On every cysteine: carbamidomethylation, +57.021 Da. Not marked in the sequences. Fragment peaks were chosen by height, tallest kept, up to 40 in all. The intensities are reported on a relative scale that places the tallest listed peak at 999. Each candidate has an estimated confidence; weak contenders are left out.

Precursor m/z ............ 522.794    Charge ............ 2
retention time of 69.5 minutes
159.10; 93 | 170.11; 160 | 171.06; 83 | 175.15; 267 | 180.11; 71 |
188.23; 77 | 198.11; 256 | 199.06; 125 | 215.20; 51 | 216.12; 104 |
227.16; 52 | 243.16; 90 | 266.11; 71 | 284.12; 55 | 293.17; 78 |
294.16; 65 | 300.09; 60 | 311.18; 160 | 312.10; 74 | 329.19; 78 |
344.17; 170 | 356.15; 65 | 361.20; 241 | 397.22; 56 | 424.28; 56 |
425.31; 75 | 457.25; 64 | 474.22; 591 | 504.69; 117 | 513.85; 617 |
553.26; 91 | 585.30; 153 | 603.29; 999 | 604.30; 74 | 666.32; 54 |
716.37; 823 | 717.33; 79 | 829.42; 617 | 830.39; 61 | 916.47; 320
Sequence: QSLLELWR
Probability correct: 0.99
Elemental formula: C48H77N13O13 | Calculated monoisotopic mass: 1043.5764 Da | Source protein: ATP-dependent RNA helicase DHX30 (DHX30, Q7L2E3) | Protein positions: 415-422 | Taxon: Homo sapiens | Order taken from the database: none
Marked peaks:
159.10; 93 = immonium W | 170.11; 160 = none | 171.06; 83 = none | 175.15; 267 = y1 | 180.11; 71 = none |
188.23; 77 = none | 198.11; 256 = b2-H2O | 199.06; 125 = none | 215.20; 51 = none | 216.12; 104 = b2 |
227.16; 52 = none | 243.16; 90 = none | 266.11; 71 = none | 284.12; 55 = none | 293.17; 78 = y4-H2O²⁺ |
294.16; 65 = none | 300.09; 60 = none | 311.18; 160 = b3-H2O | 312.10; 74 = none | 329.19; 78 = b3 |
344.17; 170 = y2-NH3 | 356.15; 65 = none | 361.20; 241 = y2 | 397.22; 56 = none | 424.28; 56 = b4-H2O |
425.31; 75 = b4-NH3 | 457.25; 64 = y3-NH3 | 474.22; 591 = y3 | 504.69; 117 = none | 513.85; 617 = precursor-H2O²⁺ |
553.26; 91 = b5-H2O | 585.30; 153 = y4-H2O | 603.29; 999 = y4 | 604.30; 74 = y4 isotope | 666.32; 54 = b6-H2O |
716.37; 823 = y5 | 717.33; 79 = y5 isotope | 829.42; 617 = y6 | 830.39; 61 = y6 isotope | 916.47; 320 = y7

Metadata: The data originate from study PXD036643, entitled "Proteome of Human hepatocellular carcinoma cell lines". The sample comes from Homo sapiens. Recorded for this sample: run type: fraction series; strain: HCCLM3; material: cultured cells; health: hepatocellular carcinoma; medium: DMEM with 10% fetal bovine serum; extract: whole-cell lysate tryptic peptides, high-pH reversed-phase fractionated; fraction: 6. Peptides were produced with trypsin as the protease. Note that the data were acquired on Q Exactive HF with HCD fragmentation. The fragment scans are low resolution (about ±0.5 m/z).